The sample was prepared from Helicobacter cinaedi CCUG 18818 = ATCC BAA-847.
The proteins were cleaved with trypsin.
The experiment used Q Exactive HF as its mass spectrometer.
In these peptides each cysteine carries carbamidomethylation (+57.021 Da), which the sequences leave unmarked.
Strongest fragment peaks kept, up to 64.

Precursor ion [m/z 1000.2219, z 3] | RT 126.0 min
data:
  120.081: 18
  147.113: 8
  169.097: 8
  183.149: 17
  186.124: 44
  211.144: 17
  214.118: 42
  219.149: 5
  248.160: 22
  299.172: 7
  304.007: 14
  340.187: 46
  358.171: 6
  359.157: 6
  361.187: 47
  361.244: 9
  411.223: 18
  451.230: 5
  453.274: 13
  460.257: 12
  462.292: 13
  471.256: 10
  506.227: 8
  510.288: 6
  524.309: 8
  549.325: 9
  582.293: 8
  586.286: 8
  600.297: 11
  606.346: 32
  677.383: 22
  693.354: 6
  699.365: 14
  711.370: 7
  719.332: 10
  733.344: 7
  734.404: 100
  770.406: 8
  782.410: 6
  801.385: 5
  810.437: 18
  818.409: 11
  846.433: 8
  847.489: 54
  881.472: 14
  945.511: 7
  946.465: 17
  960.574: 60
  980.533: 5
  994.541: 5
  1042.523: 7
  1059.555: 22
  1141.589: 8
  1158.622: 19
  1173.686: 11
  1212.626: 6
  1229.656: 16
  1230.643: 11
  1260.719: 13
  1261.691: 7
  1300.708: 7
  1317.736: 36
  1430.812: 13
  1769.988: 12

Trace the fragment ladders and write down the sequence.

Precursor m/z 1000.2219, charge 3+, neutral mass 2997.644 Da.

The y series goes from the C-terminus, and its starting value is water plus a proton (19.018):
y1 147.113: +128.095 = K
y2 248.160: +101.047 = T
y3 361.244: +113.084 = L/I
y4 462.292: +101.048 = T
y5 549.325: +87.033 = S
y6 606.346: +57.021 = G
y7 677.383: +71.037 = A
y8 734.404: +57.021 = G
y9 847.489: +113.085 = L/I
y10 960.574: +113.085 = L/I
y12 1173.686: +213.112 = maybe G + R, or N + V; order not shown
y13 1260.719: +87.033 = S
y14 1317.736: +57.017 = G
y15 1430.812: +113.076 = L/I
y 1769.988: +339.176 = an open gap
The last y ion falls 1228.66 short of MH+, which corresponds to an open gap

Beginning at a proton (1.007), read the b ions from the N-terminus:
b2 214.118: +213.111 = maybe G + R, or N + V; order not shown
b3 361.187: +147.069 = F
b4 460.257: +99.070 = V
b 719.332: +259.075 = an open gap
b 818.409: +99.077 = V
b 946.465: +128.056 = Q
b 1059.555: +113.090 = L/I
b 1158.622: +99.067 = V
b 1229.656: +71.034 = A

Together the steps give <gap 213.111>FV<gap 259.075>VQLVA<gap 339.176>LGS<gap 213.112>LLGAGSTLTK, with each open stretch written as its mass. L stands for leucine or isoleucine, which have the same mass.

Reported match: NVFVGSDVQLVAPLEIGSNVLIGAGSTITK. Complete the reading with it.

213.111 = NV (calculated 213.111)
259.075 = GSD (calculated 259.080)
339.176 = PLE (calculated 339.179)
213.112 = NV (calculated 213.111)
Whole peptide: calculated 2997.639 Da, measured 2997.644.

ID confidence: very strong
Assigned peaks:
147.113: y1
248.160: y2
361.244: y3
462.292: y4
549.325: y5
606.346: y6
677.383: y7
734.404: y8
847.489: y9
960.574: y10
1173.686: y12
1260.719: y13
1317.736: y14
1430.812: y15
1769.988: y18
214.118: b2
361.187: b3
460.257: b4
719.332: b7
818.409: b8
946.465: b9
1059.555: b10
1158.622: b11
1229.656: b12
1300.708: y14-NH3
1261.691: y26-NH3 2+
801.385: b8-NH3
1042.523: b10-NH3
1141.589: b11-NH3
1212.626: b12-NH3
186.124: a2
994.541: p-NH3 3+
169.097: int AP
183.149: int PL-CO
211.144: int PL
299.172: int IGAG
340.187: int PLE
358.171: int GSNV
359.157: int VGSD
411.223: int APLE
453.274: int PLEI
120.081: immonium F